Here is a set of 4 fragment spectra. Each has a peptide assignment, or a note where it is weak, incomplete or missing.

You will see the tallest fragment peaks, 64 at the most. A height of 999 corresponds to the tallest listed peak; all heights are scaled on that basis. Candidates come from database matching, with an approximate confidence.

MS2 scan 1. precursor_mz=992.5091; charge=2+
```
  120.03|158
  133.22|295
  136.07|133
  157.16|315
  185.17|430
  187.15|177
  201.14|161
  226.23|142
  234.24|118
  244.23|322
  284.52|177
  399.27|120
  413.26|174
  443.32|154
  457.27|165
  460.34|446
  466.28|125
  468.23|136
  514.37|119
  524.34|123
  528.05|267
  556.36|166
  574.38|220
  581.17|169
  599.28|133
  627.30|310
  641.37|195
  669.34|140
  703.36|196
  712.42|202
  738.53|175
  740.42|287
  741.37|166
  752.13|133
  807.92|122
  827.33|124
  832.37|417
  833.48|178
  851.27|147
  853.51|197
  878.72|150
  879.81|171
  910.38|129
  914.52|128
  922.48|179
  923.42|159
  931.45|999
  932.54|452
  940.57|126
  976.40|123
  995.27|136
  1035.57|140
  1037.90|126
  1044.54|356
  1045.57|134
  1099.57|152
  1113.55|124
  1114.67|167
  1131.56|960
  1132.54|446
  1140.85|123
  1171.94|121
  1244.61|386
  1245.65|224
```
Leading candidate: AIVDC[+125.0477]IISIVEENPESK
ID confidence: 0.90
Alternative assignments: none in contention
Observed mass: 1983.004 Da
Matched peaks:
- y2, 234.24
- y4, 460.34
- y5, 574.38
- y6, 703.36
- y7, 832.37
- y8, 931.45
- y8^2, 466.28
- y9, 1044.54
- y10, 1131.56
- y11, 1244.61
- b2, 185.17
- b4, 399.27
- b5, 627.30
- b6, 740.42
- b7, 853.51
- b8, 940.57
- y10-H2O, 1113.55
- b8-H2O, 922.48
- b9-H2O, 1035.57
- a2, 157.16
- a5, 599.28
- a6, 712.42
- b6+i, 741.37
- y7+i, 833.48
- y8+i, 932.54
- y9+i, 1045.57
- y10+i, 1132.54
- y11+i, 1245.65

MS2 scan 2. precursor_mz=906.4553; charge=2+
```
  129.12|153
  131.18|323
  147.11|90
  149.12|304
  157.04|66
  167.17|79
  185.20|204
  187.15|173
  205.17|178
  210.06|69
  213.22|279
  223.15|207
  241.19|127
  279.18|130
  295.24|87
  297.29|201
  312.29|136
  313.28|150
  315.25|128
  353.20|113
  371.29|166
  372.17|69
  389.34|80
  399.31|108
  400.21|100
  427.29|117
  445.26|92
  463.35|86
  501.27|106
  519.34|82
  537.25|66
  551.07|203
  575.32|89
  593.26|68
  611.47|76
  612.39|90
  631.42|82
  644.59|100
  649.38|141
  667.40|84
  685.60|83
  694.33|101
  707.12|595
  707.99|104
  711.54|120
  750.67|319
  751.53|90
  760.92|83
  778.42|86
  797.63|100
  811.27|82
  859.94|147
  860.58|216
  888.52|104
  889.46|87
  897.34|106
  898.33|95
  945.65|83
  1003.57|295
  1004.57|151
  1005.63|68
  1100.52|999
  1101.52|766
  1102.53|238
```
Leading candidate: VLVSPTNPPGATSSC[+125.0477]QK as its M+1 isotope
ID confidence: 0.90
Alternative assignments: none in contention
Observed mass: 1810.896 Da (M+1 peak)
Matched peaks:
- y1, 147.11
- y6, 778.42
- y9, 1003.57
- y10, 1100.52
- y10^2, 551.07
- y13^2, 707.12
- y14^2, 750.67
- b2, 213.22
- b3, 312.29
- b4, 399.31
- b7, 711.54
- y1-H2O, 129.12
- b7-NH3, 694.33
- b10-NH3, 945.65
- a2, 185.20
- a4, 371.29
- b9-NH3 or y8-H2O, 888.52
- y9+i, 1004.57
- y10+i, 1101.52

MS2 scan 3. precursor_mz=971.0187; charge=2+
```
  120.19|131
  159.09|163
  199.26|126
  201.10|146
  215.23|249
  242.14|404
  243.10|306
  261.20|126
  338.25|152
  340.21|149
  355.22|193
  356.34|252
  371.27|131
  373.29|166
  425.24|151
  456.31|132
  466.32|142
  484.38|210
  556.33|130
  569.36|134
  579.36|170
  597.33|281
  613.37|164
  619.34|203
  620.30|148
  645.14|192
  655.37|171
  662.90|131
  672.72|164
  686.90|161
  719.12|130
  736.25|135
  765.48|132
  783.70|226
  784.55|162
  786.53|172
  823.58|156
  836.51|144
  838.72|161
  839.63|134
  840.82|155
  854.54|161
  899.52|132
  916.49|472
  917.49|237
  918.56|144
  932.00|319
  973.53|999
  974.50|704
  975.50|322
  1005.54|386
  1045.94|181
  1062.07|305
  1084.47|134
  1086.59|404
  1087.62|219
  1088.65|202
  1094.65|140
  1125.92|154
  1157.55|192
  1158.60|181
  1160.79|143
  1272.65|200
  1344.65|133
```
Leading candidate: ELLQLADALGPSIC[+125.0477]MLK as its M+1 isotope
ID confidence: 0.90
Alternative assignments: none in contention
Observed mass: 1940.023 Da (M+1 peak)
Matched peaks:
- y4, 619.34
- y7, 916.49
- y8, 973.53
- y9, 1086.59
- y10, 1157.55
- y11, 1272.65
- b3, 356.34
- b4, 484.38
- b5, 597.33
- b8, 854.54
- y2-H2O, 242.14
- y3-H2O, 373.29
- y7-NH3, 899.52
- b3-H2O, 338.25
- b4-H2O, 466.32
- b7-H2O, 765.48
- b8-H2O, 836.51
- a2, 215.23
- a4, 456.31
- a5, 569.36
- b5-H2O or y10^2, 579.36
- y7+i, 917.49
- y8+i, 974.50
- y9+i, 1087.62

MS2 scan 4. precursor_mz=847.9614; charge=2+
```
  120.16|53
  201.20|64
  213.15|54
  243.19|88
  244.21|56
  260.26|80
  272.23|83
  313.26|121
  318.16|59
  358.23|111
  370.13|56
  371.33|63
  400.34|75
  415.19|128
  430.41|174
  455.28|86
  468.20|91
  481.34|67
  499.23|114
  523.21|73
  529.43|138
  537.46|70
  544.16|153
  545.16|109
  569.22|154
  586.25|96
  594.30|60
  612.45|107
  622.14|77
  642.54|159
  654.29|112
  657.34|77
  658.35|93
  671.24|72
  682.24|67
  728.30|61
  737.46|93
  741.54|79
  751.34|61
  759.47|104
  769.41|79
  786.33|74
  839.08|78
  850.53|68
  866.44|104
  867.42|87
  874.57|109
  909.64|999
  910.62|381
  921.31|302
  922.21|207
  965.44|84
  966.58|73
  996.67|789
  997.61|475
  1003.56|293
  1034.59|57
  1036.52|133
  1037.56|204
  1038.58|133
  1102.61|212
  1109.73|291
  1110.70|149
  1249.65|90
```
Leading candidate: N[+0.9840]AGNC[+125.0477]LSPAVIVGLLK
ID confidence: 0.50
Alternative assignments: NAGN[+0.9840]C[+125.0477]LSPAVIVGLLK (0.35)
Same sequence; the site is what is uncertain.
Observed mass: 1693.908 Da
Matched peaks under the best match:
- y2, 260.26
- y4, 430.41
- y5, 529.43
- y6, 642.54
- y7, 741.54
- y9, 909.64
- y9^2, 455.28
- y10, 996.67
- y10^2, 499.23
- y11, 1109.73
- b4, 358.23
- b5, 586.25
- b7, 786.33
- y2-NH3, 243.19
- b5-NH3, 569.22
- b6-NH3, 682.24
- b7-NH3, 769.41
- b8-NH3, 866.44
- b10-NH3, 1036.52
- a6, 671.24
- parent-H2O^2, 839.08
- y9+i, 910.62
- y10+i, 997.61
- y11+i, 1110.70

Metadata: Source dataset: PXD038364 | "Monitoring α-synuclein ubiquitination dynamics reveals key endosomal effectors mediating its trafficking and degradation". Organism(s): Homo sapiens. The proteins underwent trypsin digestion. MS2 resolution: low (0.5 m/z tolerance).